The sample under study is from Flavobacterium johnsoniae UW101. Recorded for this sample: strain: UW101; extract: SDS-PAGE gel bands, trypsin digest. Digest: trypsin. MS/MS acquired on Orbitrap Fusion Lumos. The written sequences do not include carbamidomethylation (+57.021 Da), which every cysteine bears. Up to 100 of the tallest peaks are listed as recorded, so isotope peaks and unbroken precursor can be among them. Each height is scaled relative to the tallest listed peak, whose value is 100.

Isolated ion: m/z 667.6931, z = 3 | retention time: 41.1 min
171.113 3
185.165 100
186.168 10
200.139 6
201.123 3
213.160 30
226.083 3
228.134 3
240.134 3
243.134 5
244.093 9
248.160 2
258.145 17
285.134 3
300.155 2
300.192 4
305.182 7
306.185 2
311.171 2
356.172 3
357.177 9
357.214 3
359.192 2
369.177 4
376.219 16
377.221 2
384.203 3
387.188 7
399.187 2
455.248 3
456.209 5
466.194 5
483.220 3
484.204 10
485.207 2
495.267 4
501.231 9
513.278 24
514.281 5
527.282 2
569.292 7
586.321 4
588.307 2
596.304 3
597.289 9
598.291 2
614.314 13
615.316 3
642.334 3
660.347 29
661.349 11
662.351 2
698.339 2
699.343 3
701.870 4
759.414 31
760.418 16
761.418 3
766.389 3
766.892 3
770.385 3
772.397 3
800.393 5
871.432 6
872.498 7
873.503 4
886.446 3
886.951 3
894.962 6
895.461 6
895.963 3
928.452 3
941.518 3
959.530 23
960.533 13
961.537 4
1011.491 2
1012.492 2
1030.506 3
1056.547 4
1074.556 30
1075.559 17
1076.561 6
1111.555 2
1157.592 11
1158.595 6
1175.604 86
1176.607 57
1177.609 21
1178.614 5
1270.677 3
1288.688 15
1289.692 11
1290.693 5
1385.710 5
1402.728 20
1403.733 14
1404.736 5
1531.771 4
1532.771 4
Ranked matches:
  VISGLENITDSIVFHAGTK, high, 99%
Mods: none
Theoretical neutral mass: 2000.0579 Da
Precursor error: -0.2 ppm
Matched intensity: 87%
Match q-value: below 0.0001
Protein: Phosphoribosylamine--glycine ligase (purD, A5FL49)
Residues: 353-371
Species: Flavobacterium johnsoniae
Identified fragments: {"171.113": "GL internal", "185.165": "a2", "186.168": "a2 iso1", "200.139": "NI-CO internal", "201.123": "IS internal", "213.160": "b2", "226.083": "EN-H2O internal", "228.134": "NI internal", "240.134": "ISG-H2O internal", "243.134": "LE internal", "244.093": "EN internal", "248.160": "y2", "258.145": "ISG internal", "285.134": "FH internal", "300.155": "GLE internal", "300.192": "b3", "305.182": "y3", "306.185": "y3 iso1", "356.172": "FHA internal", "357.177": "LEN internal", "357.214": "b4", "359.192": "y4-NH3", "376.219": "y4", "377.221": "y4 iso1", "384.203": "VFH internal", "387.188": "SGLE internal", "495.267": "y5-H2O", "513.278": "y5", "514.281": "y5 iso1", "588.307": "y11 2+", "642.334": "y6-H2O", "660.347": "y6", "661.349": "y6 iso1", "662.351": "y6 iso2", "701.870": "y13 2+", "759.414": "y7", "760.418": "y7 iso1", "761.418": "y7 iso2", "766.389": "y14 2+", "766.892": "y14 2+ iso1", "872.498": "y8", "873.503": "y8 iso1", "886.446": "y17-NH3 2+", "886.951": "y17-NH3 2+ iso1", "894.962": "y17 2+", "895.461": "y17 2+ iso1", "895.963": "y17 2+ iso2", "941.518": "y9-H2O", "959.530": "y9", "960.533": "y9 iso1", "961.537": "y9 iso2", "1056.547": "y10-H2O", "1074.556": "y10", "1075.559": "y10 iso1", "1076.561": "y10 iso2", "1111.555": "b11-H2O", "1157.592": "y11-H2O", "1158.595": "y11-H2O iso1", "1175.604": "y11", "1176.607": "y11 iso1", "1177.609": "y11 iso2", "1178.614": "y11 iso3", "1270.677": "y12-H2O", "1288.688": "y12", "1289.692": "y12 iso1", "1290.693": "y12 iso2", "1385.710": "y13-NH3", "1402.728": "y13", "1403.733": "y13 iso1", "1404.736": "y13 iso2", "1531.771": "y14", "1532.771": "y14 iso1"}